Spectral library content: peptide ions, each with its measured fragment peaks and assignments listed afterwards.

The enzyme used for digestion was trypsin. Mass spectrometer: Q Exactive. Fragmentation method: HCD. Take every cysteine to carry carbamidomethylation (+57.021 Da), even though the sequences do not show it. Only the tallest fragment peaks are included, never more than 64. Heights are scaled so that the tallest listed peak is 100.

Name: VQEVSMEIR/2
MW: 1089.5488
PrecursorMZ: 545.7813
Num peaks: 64
84.0448 13 immonium E-H2O
84.0812 14
86.0968 73 immonium L/I
87.0557 5
95.9368 4
101.0711 13 immonium Q
102.0552 6 immonium E
104.0531 7 immonium M
110.0714 11
117.1023 75
120.0808 10
127.0865 6
129.1022 20
130.0862 7
131.0815 6
136.0755 16
141.1019 5
143.1178 11
147.1125 10
157.1334 11
158.0921 7 y1-NH3
159.0761 4
171.1125 6
175.0898 5
175.1187 31 y1
183.1126 14
185.1282 5
185.1646 17
194.0808 14
200.1390 15 a2
201.1230 5
211.1073 42 b2-NH3
212.1026 4
213.0865 4
213.1595 4
219.0792 4 internal SM
226.1183 4
228.1338 76 b2
230.1129 4 internal QE-CO
240.0972 5 internal QE-H2O
241.0817 6
257.1393 4
258.1079 12 internal QE
271.1756 6 y2-NH3
285.1335 4
288.2024 40 y2
312.1546 4
329.6732 8
340.1499 8 b3-NH3
348.1219 7 internal SME
357.1759 22 b3
417.2446 8 y3
460.2503 6
487.2415 27 y8-H2O(2+)
548.2845 11 y4
549.2559 5
635.3168 52 y5
658.3411 6
677.3192 4
734.3851 43 y6
845.4147 9 y7-H2O
863.4267 100 y7
974.4606 17 y8-NH3
991.4859 5 y8
Conf.: secure

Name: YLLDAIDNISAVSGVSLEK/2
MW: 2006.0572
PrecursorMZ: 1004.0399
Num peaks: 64
147.1128 5 y1
157.1334 4
187.0715 4 internal DA
199.1807 4
201.1234 11 internal IS
229.1183 16 internal LD
230.0774 8 internal DN
240.1339 4
249.1597 91 a2
258.1447 14 y2-H2O
275.1753 5
276.1555 11 y2
277.1545 84 b2
300.1552 42 internal LDA
303.1706 8
317.2224 5
342.2025 17 internal LLD
343.1609 10 internal IDN
345.2179 9
348.1919 4
350.1344 23
368.2176 4
385.2455 10
389.2390 9 y3
390.2389 14 b3
413.2400 17 internal LLDA
415.1840 4 internal DAID
435.2247 4
463.2185 37
476.2717 52 y4
505.2653 22 b4
510.2567 5
531.2822 5
548.3084 17 a5
575.3389 4 y5
576.3024 21 b5
600.2981 4
614.3138 3
625.2819 4
632.3618 29 y6
642.3080 12
689.3868 5 b6
701.3845 4 y7-H2O
719.3937 67 y7
755.3915 4
758.4092 5
804.4196 5 b7
818.4630 23 y8
889.4990 25 y9
958.5227 5 y10-H2O
976.5312 100 y10
986.5192 3
1031.5432 4 b9
1052.6230 4
1089.6184 21 y11
1173.5834 4
1203.6537 28 y12
1301.6644 5 y13-NH3
1318.6879 69 y13
1361.8273 4
1431.7684 23 y14
1502.8132 26 y15
1617.8353 26 y16
1730.9225 10 y17
Conf.: secure

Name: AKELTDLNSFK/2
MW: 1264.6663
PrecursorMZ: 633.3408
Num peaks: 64
91.9246 1
101.1077 2 immonium K
102.0553 1 immonium E
110.0714 2
120.0809 7 immonium F
129.1022 100 y1-H2O
130.0862 5 y1-NH3
139.0865 1
147.1126 9 y1
155.1177 3
171.0760 1
175.1189 3
182.0446 3
183.1127 5 b2-NH3
185.1645 2
195.1126 2
200.1392 20 b2
207.1126 1
213.1229 1
215.1388 3 internal LT
228.1339 1 internal LN
240.1339 4 internal KE-H2O
243.1334 2 internal EL
244.1077 4
257.1132 1
258.1445 3 internal KE
268.1291 2
276.1554 2
286.1393 6
294.1445 1
294.1809 4 y2
304.1606 2
311.1713 4 b3-H2O
315.1653 1 internal LNS
329.1816 10 b3
330.1653 2 internal LTD
347.1663 2
358.1945 1
371.2287 1 internal KEL
381.2126 5 y3
390.2421 1
399.2233 4
414.2704 1 a4
441.1979 2
442.2660 2 b4
446.2358 2
477.2459 1 y4-H2O
478.2268 1 y4-NH3
495.2560 6 y4
545.3029 1
589.3078 1 y10-NH3(2+)
597.8213 4 y10(2+)
608.3400 7 y5
723.3652 5 y6
807.3920 1 y7-NH3
824.4139 12 y7
828.4177 1
874.4592 1
919.4856 1 y8-H2O
920.4728 1 y8-NH3
937.4979 12 y8
1002.5165 1
1048.5295 4 y9-H2O
1066.5408 18 y9
Conf.: secure

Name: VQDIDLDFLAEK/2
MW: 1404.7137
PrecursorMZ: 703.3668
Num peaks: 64
101.0713 22 immonium Q
102.0554 22 immonium E
110.0717 24
117.1025 97
120.0810 73 immonium F
129.1024 91 y1-H2O
130.0654 8
130.0862 41 y1-NH3
136.0757 82
147.1128 72 y1
157.0971 8
157.1337 23
159.0919 7
171.1127 18
173.1286 7
175.1191 16
183.1127 8
183.1497 8
185.1647 34
194.0812 16
199.1804 19
200.1394 30 a2
201.1234 45 internal DI-CO
211.1077 56 b2-NH3
212.1029 37
213.1596 14
215.1389 22
228.1343 100 b2
229.1183 34 internal DI
240.1347 15
244.0929 50 internal QD
244.1648 7
249.1602 27
258.1452 27 y2-H2O
263.1031 13 internal DF
270.1812 7
276.1556 19 y2
313.1508 20
343.1610 71 b3
344.1458 35 internal DID
346.1500 52
347.1918 42 y3
357.1780 7 internal QDI
360.1641 16
376.1881 14 internal LDF
460.2776 20 y4
481.7743 7
491.2136 16 internal DLDF
572.2555 15
607.3443 39 y5
644.8248 24 y11-H2O(2+)
660.2922 7
675.3323 14
719.3218 17
722.3702 32 y6
759.4208 8
830.3994 8
835.4561 27 y7
879.5004 17
880.5005 17
950.4812 53 y8
1063.5652 22 y9
1178.5919 65 y10
1289.6202 8 y11-NH3
Conf.: secure

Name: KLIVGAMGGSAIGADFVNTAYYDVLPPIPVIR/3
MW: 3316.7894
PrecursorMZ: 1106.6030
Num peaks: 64
235.1071 2 internal AY
244.0925 2 internal GAD
269.1236 1 internal NTA-H2O
279.0970 1 internal YD
287.1345 2 internal NTA
288.2024 1 y2
297.1554 1
299.1378 1
308.1961 4 internal LPP
340.1847 1
355.2693 2 b3
357.1761 2 internal IGAD
378.1641 1 internal YDV
396.2600 10 y7(2+)
442.1601 4 internal YYD
450.2000 1 internal NTAY
454.3379 4 b4
462.2336 1 internal FVNT
467.2971 3 y4-NH3
484.3237 17 y4
490.2293 2
498.2350 2
516.2446 1
582.3965 3 b6
617.4014 2 internal PPIPVI
645.3002 2
671.3613 3 b15(2+)
671.8649 3 b15(2+) iso1
694.4600 7 y6
713.4376 4 b7
726.3580 1
744.3698 2
744.8967 2 b16(2+)
770.4569 1 b8
774.4854 5 y7-NH3
791.5125 100 y7
794.4373 1 b17(2+)
892.9720 3 b19-H2O(2+)
901.9758 2 b19(2+)
904.5967 17 y8
914.5130 2 b10
919.6074 3
928.9898 2 b20-NH3(2+)
967.5321 1 b11-H2O
985.5499 6 b11
1003.6652 7 y9
1098.6329 9 b12
1118.6932 10 y10
1155.6510 1 b13
1226.6934 2 b14
1281.7562 11 y11
1341.7197 5 b15
1350.5945 1
1444.8181 10 y12
1488.7883 3 b16
1489.7905 3 b16 iso1
1515.8572 4 y13
1587.8567 6 b17
1588.8611 6 b17 iso1
1616.9135 2 y14
1701.9062 2 b18
1730.9473 3 y15
1731.9467 4 y15 iso1
1874.9819 1
Conf.: secure

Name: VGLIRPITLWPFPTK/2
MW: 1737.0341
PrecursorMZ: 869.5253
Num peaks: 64
120.0808 5 immonium F
127.0865 3
129.1022 13 a2
130.0650 10
130.0862 7 y1-NH3
132.0806 3
136.0755 6
147.1126 21 y1
159.0915 37 immonium W
171.1126 10 internal GL
187.0865 3
187.1439 20 internal IT-CO
199.1075 13 internal PT
199.1803 3 internal LI-CO
215.1388 24 internal IT
217.1181 3
217.1333 10 internal PF-CO
227.1754 2 internal LI
230.1497 5 y2-H2O
240.1340 3
244.1652 12
245.1281 8 internal PF
248.1602 20 y2
258.1443 4
258.1598 2
270.1806 5 b3
286.1539 4
314.2070 7
327.2021 14 y3-H2O
345.2127 100 y3
391.2335 5
492.2812 6 y4
539.3657 9 b5
575.3613 3 b10(2+)
575.8618 3 b10(2+) iso1
589.3339 24 y5
623.8854 3 b11(2+)
624.3880 6
667.3445 4
775.4098 3 y6
823.4355 2
850.5511 5 b8
861.0168 5 parent-NH3(2+)
935.6381 7 a9
963.6339 25 b9
1060.5487 3
1061.5519 4
1068.5178 2
1117.7069 3
1118.7159 4
1121.7189 20 a10
1124.5471 3
1125.5455 4
1149.7130 40 b10
1174.5918 3
1199.6801 3 y10
1200.6838 4
1238.5906 3
1239.5924 3
1261.5637 3
1365.8402 29 a12
1366.8429 40 a12 iso1
1393.8347 26 b12
1394.8384 41 b12 iso1
Conf.: secure